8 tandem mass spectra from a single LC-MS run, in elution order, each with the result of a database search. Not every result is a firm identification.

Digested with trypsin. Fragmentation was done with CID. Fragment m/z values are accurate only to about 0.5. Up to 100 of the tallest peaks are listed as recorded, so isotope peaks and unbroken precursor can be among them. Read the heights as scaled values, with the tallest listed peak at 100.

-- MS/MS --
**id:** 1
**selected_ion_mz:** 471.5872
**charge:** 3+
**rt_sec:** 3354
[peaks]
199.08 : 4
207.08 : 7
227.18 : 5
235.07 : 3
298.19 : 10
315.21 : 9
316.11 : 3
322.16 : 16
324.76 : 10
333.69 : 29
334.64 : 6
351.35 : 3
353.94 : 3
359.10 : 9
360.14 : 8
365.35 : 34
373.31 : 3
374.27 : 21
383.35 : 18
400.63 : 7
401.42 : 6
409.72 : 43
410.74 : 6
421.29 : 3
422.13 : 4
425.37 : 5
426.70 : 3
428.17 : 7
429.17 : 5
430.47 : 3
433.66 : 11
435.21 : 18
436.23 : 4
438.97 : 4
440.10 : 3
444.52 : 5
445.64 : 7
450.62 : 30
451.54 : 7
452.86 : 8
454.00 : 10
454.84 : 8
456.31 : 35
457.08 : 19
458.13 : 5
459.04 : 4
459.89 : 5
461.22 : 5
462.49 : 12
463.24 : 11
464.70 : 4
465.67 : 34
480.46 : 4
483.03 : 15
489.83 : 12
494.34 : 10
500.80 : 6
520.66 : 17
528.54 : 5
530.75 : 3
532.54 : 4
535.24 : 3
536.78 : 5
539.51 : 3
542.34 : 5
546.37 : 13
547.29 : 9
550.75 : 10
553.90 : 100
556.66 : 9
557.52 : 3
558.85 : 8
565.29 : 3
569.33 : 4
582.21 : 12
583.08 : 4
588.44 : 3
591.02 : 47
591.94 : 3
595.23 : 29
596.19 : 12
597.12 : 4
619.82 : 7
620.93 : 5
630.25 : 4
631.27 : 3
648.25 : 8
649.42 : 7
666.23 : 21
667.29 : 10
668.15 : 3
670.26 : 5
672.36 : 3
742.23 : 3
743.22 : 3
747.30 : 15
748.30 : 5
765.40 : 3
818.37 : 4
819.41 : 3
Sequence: none found

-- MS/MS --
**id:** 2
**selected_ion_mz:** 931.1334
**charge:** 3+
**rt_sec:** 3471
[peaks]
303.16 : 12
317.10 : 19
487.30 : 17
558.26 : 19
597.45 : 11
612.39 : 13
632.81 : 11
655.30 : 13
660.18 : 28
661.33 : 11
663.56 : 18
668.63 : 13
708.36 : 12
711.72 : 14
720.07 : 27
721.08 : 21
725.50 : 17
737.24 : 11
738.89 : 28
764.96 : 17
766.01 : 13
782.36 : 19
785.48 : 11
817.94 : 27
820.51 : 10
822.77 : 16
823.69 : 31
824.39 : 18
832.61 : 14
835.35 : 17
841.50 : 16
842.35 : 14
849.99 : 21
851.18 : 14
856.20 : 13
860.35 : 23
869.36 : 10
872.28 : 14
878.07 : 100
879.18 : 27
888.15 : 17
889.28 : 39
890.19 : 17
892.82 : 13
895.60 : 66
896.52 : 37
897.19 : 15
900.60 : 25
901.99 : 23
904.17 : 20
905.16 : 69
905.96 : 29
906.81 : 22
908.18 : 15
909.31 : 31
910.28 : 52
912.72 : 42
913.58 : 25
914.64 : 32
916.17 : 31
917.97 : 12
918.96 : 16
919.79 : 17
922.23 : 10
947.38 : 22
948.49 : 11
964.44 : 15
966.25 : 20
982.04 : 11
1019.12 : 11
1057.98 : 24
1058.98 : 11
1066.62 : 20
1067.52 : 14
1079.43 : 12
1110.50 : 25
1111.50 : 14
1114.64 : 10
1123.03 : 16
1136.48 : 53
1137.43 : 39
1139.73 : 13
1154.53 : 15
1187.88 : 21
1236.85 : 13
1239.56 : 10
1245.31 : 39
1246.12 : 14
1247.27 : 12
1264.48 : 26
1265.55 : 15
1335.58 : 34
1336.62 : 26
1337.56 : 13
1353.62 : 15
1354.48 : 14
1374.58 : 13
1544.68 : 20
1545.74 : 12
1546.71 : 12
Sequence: [Carbamidomethyl]-KQAQVKENENVINEYSSILEDQR (prob. 65%)
Fragment ions:
* 905.16 = y15++
* 1245.31 = b21++
* 660.18 = y5
* 720.07 = b12++
* 1110.50 = y9
* 860.35 = y7
* 947.38 = y8
* 1187.88 = b20++
* 1066.62 = b18++
* 663.56 = b11++
* 1123.03 = b19++
* 841.50 = b14++ or a7
* 1353.62 = y11
* 1111.50 = y9 13C
* 1354.48 = y11 13C
* 612.39 = b5
* 303.16 = y2
* 948.49 = y8 13C
* 661.33 = y5 13C
* 1239.56 = y10 or y21++
* 869.36 = b7

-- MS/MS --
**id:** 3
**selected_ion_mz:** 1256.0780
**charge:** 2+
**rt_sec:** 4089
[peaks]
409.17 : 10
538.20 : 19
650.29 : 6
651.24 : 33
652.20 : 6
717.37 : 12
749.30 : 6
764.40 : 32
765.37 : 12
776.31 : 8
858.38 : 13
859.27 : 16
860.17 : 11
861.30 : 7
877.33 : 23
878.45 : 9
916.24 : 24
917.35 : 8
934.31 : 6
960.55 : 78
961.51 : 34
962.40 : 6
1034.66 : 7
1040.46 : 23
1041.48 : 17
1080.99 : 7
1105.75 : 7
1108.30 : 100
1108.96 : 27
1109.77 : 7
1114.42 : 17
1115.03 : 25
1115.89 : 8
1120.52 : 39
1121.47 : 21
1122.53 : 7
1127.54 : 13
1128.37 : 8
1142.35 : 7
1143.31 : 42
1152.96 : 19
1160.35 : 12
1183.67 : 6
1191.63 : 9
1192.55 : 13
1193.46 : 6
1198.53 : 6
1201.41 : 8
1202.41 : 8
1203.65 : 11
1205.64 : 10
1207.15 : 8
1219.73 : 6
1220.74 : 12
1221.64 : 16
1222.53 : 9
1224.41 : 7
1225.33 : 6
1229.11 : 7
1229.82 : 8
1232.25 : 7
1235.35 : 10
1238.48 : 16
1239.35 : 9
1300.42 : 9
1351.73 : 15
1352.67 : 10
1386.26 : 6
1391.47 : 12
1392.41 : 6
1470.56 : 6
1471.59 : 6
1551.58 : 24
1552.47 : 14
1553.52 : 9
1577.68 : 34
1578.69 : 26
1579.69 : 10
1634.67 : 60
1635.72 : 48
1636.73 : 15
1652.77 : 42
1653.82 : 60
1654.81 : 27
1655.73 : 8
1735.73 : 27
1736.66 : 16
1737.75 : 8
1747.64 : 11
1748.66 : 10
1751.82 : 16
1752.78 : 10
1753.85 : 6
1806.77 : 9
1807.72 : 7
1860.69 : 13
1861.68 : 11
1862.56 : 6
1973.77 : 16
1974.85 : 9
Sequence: [Carbamidomethyl]-ILC[Carbamidomethyl]TC[Carbamidomethyl]ATGPEC[Carbamidomethyl]AC[Carbamidomethyl]PVLLEYAR (prob. 65%)
Fragment ions:
* 960.55 = y8
* 1634.67 = y14
* 1635.72 = y14 13C
* 1120.52 = y9
* 961.51 = y8 13C
* 1577.68 = y13
* 651.24 = y5
* 764.40 = y6
* 1735.73 = y15
* 1578.69 = y13 13C
* 1551.58 = b13
* 877.33 = b7
* 1121.47 = y9 13C
* 538.20 = y4
* 1114.42 = y19++
* 1736.66 = y15 13C
* 859.27 = b7-H2O
* 1973.77 = b17
* 1351.73 = y11
* 1552.47 = b13 13C
* 1860.69 = b16
* 765.37 = y6 13C
* 1391.47 = b12
* 1160.35 = b10
* 860.17 = b7-H2O 13C
* 1747.64 = b15
* 1861.68 = b16 13C
* 1352.67 = y11 13C
* 1748.66 = b15 13C
* 409.17 = y3
* 1974.85 = b17 13C
* 878.45 = b7 13C
* 1191.63 = y10
* 1806.77 = y16
* 776.31 = b6
* 1034.66 = y18++
* 1807.72 = y16 13C
* 1142.35 = b10-H2O
* 934.31 = b8
* 652.20 = y5 13C
* 1392.41 = b12 13C

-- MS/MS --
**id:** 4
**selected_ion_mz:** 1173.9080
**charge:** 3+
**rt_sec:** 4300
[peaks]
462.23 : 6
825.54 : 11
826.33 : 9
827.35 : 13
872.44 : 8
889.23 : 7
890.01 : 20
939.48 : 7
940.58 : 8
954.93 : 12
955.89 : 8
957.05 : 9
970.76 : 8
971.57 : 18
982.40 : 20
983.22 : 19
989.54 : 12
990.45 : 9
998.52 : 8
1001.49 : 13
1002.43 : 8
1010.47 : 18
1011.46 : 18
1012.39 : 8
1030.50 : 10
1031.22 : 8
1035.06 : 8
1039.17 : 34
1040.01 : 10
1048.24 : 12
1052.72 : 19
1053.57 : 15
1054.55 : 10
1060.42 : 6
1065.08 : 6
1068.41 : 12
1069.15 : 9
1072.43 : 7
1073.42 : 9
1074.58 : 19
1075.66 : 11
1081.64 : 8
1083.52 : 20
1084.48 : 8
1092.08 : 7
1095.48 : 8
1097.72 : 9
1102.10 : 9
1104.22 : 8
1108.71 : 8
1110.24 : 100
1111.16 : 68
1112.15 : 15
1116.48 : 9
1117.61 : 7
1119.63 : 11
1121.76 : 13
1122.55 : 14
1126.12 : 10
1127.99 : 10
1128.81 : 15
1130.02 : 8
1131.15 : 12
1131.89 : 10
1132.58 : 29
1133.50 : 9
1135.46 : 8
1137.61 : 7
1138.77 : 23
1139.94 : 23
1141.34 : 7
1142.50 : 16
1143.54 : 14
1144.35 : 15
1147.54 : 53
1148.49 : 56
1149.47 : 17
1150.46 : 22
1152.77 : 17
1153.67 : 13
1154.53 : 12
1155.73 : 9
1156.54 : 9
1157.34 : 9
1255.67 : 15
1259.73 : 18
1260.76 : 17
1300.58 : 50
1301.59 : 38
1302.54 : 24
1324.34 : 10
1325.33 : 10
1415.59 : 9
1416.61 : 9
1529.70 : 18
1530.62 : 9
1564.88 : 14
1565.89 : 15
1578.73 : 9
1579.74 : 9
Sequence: RIEVEQALAHPYLEQYYDPSDEPIAEAPFK picked at isotope +1 (prob. 60%); alternatively RIEVEQALAHPYLEQ[Deamidated]YYDPSDEPIAEAPFK (prob. 25%)
Fragment ions, taking the likeliest candidate:
* 1110.24 = b18++
* 1147.54 = b10
* 1300.58 = y12
* 1301.59 = y12 13C
* 1052.72 = b17++
* 1010.47 = b9
* 1259.73 = b21++
* 1564.88 = b27++
* 1001.49 = y9
* 825.54 = b14++
* 1324.34 = b22++
* 1415.59 = y13
* 1579.74 = y14 13C
* 1416.61 = y13 13C
* 1578.73 = y14
* 1116.48 = y10
* 872.44 = y8
* 1002.43 = y9 13C
* 1117.61 = y10 13C
* 939.48 = b8
* 889.23 = b15++
* 462.23 = y4

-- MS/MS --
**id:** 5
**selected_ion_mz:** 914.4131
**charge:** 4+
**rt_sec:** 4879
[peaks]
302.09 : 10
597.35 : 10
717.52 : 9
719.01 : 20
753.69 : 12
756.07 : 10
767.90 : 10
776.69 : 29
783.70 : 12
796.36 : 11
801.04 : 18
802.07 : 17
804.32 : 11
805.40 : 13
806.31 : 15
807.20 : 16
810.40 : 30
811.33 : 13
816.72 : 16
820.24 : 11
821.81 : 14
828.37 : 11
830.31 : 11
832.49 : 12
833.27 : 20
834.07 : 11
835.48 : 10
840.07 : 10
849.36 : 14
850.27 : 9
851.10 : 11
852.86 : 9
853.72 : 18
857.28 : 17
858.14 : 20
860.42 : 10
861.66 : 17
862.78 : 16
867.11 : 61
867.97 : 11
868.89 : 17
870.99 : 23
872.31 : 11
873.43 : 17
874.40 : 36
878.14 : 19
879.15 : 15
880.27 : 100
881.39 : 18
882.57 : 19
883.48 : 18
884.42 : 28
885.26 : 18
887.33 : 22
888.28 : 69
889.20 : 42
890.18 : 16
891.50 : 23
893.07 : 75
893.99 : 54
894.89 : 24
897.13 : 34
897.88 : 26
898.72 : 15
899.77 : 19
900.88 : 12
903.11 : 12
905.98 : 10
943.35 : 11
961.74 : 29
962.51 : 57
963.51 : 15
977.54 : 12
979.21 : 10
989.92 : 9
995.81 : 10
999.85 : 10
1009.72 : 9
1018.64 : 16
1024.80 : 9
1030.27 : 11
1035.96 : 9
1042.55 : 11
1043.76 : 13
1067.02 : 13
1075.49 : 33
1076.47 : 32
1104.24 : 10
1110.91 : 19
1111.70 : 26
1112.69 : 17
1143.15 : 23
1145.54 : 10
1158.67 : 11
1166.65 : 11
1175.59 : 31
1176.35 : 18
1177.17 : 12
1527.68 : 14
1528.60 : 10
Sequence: [Carbamidomethyl]-KADYQAVDDEIEANIEEIDANEEDIDDGFRR (prob. 10%); alternatively KADYQAVDD[Carbamidomethyl]EIEANIEEIDANEEDIDDGFRR (prob. 10%); alternatively KADYQAVDDE[Carbamidomethyl]IEANIEEIDANEEDIDDGFRR (prob. 10%)
Too few site-determining ions to place the modification firmly.
Fragment ions, taking the likeliest candidate:
* 867.11 = b15++
* 897.13 = y15++ or y23-H2O+++
* 1075.49 = y18++
* 1175.59 = y20++
* 810.40 = b14++
* 719.01 = y12++
* 1110.91 = y19++
* 1018.64 = y17++
* 1145.54 = b20++
* 860.42 = y7-H2O

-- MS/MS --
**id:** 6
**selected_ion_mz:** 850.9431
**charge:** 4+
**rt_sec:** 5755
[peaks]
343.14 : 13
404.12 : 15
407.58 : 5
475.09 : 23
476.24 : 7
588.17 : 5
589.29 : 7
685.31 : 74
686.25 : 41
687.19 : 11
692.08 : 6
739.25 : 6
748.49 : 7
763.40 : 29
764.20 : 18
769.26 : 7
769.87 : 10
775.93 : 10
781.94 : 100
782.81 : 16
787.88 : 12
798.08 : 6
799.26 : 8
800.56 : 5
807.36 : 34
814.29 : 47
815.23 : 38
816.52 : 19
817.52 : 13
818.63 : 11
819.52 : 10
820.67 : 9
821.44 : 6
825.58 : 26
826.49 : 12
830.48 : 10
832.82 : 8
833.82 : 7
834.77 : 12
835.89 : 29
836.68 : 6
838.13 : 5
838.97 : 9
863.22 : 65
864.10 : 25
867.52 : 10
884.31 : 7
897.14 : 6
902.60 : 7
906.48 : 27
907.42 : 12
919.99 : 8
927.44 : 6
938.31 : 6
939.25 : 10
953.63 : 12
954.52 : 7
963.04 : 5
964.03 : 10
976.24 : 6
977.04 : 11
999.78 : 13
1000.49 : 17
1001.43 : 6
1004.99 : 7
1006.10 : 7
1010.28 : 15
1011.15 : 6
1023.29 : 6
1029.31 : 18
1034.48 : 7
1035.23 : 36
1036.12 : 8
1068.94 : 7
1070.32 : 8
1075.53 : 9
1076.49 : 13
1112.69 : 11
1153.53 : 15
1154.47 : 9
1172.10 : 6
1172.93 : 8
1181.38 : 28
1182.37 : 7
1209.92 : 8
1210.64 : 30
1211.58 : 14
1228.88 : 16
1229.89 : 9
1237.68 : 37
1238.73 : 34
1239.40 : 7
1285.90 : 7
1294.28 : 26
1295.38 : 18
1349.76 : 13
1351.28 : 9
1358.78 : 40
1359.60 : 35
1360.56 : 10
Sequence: no reliable match

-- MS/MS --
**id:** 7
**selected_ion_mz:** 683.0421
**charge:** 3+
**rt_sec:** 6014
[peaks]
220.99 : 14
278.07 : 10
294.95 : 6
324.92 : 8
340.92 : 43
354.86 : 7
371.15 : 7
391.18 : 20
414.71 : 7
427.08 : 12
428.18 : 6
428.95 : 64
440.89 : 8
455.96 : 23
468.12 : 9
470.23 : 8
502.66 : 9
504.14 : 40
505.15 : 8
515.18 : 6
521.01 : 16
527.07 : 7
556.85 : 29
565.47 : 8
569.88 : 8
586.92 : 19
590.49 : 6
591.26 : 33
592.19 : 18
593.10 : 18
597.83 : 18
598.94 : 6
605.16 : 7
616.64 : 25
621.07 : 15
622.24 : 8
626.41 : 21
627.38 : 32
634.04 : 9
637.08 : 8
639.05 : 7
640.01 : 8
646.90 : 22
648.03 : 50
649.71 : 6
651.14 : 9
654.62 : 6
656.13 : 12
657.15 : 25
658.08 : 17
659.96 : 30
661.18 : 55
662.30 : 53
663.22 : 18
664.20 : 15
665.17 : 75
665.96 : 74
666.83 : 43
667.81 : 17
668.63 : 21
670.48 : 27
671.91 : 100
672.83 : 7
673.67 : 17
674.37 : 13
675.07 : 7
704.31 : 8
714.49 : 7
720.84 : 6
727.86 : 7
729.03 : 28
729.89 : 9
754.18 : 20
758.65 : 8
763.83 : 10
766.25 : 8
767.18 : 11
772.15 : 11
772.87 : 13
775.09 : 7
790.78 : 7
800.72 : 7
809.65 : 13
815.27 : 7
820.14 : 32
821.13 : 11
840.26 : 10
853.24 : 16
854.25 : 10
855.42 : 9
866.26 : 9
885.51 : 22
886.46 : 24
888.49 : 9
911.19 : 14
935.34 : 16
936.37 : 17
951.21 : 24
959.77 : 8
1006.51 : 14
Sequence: [Carbamidomethyl]-ITVVGVGAVGMAC[Carbamidomethyl]AISILMK (prob. 70%)
Fragment ions:
* 504.14 = y4
* 591.26 = y5
* 820.14 = b17-H2O++
* 556.85 = b12++
* 729.03 = b15++
* 951.21 = b19++
* 455.96 = b10++
* 885.51 = b18++
* 626.41 = b6
* 391.18 = y3
* 597.83 = y11++
* 935.34 = y8
* 1006.51 = y9
* 278.07 = y2
* 888.49 = y18++
* 637.08 = b13++
* 505.15 = y4 13C
* 470.23 = b4
* 704.31 = y6
* 527.07 = b5
* 371.15 = b3

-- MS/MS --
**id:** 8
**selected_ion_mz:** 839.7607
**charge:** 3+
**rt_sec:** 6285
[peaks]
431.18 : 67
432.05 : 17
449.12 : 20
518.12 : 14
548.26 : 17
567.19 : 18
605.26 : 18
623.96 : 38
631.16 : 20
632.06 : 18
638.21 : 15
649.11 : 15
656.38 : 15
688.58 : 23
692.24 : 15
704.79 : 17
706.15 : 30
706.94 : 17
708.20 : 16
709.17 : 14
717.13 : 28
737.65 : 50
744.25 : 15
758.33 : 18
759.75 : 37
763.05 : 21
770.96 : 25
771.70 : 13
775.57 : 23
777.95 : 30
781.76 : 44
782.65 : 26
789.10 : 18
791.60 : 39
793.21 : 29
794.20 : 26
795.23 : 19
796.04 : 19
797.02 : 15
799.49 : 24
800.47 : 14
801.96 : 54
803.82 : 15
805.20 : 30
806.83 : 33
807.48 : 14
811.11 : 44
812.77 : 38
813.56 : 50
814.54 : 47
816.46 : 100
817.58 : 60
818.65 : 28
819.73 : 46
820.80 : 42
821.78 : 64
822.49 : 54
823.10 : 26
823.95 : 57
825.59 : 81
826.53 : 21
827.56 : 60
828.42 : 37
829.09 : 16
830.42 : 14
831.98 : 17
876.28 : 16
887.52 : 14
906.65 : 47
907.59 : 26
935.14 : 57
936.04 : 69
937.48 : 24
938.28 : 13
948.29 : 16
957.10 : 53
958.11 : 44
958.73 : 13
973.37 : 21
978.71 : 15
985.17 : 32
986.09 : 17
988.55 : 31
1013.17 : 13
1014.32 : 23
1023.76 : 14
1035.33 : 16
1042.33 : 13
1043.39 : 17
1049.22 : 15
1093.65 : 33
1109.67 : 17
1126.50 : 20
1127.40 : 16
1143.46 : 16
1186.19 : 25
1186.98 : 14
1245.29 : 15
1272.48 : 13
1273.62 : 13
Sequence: [Carbamidomethyl]-GDDFLTPAGLVEPLVVDFGNAWK (prob. 50%); alternatively GD[Carbamidomethyl]DFLTPAGLVEPLVVDFGNAWK (prob. 5%); alternatively GDD[Carbamidomethyl]FLTPAGLVEPLVVDFGNAWK (prob. 5%)
Too few site-determining ions to place the modification firmly.
Fragment ions, taking the likeliest candidate:
* 822.49 = y15++
* 957.10 = y18++
* 737.65 = y13++
* 906.65 = y17++
* 791.60 = b15++
* 706.15 = b6
* 1186.19 = b22++
* 605.26 = b5
* 1035.33 = y9
* 1143.46 = b11
* 518.12 = y4
* 1272.48 = b12
* 1273.62 = b12 13C